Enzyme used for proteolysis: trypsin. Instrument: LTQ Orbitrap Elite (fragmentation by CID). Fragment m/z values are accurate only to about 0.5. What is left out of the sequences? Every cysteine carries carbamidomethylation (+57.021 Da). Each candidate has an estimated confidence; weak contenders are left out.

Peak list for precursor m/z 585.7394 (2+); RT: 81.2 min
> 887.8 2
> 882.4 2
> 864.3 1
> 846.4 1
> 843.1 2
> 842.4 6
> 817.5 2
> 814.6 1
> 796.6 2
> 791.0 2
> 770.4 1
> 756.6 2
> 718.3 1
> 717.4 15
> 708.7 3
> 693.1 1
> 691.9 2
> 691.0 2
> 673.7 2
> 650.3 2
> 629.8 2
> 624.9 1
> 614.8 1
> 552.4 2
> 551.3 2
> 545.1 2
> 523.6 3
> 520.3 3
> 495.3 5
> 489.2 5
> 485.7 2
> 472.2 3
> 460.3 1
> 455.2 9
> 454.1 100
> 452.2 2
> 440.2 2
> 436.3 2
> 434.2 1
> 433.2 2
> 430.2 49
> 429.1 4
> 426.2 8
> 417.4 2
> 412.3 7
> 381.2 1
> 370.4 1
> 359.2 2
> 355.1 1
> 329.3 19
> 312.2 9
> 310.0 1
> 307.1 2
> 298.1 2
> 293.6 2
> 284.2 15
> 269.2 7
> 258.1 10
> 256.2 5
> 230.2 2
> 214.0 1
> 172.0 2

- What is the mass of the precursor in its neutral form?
  The neutral mass is 1169.464 Da, from (m/z − 1.00728) × 2.

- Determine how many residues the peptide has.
  9 residues.

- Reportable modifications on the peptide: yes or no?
  Yes, the peptide carries oxidation on M7.

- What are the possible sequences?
  RDGCIDM(ox)CK
Confidence: 90%

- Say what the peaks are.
  307.1 y2
312.2 b3-NH3
329.3 b3
454.1 y3
455.2 y3 13C
472.2 b4-NH3
489.2 b4
717.4 b6
718.3 b6 13C
842.4 y6
882.4 y7-NH3

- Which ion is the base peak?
  The peak at m/z 454.1 is y3: the last 3 residues (MCK), charge 1+.

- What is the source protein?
  Dynein axonemal heavy chain 7 (DNAH7, Q8WXX0), residues 2527 to 2535.

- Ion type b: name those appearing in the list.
  b3, b4 and b6.

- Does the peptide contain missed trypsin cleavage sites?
  1 altogether: after R1.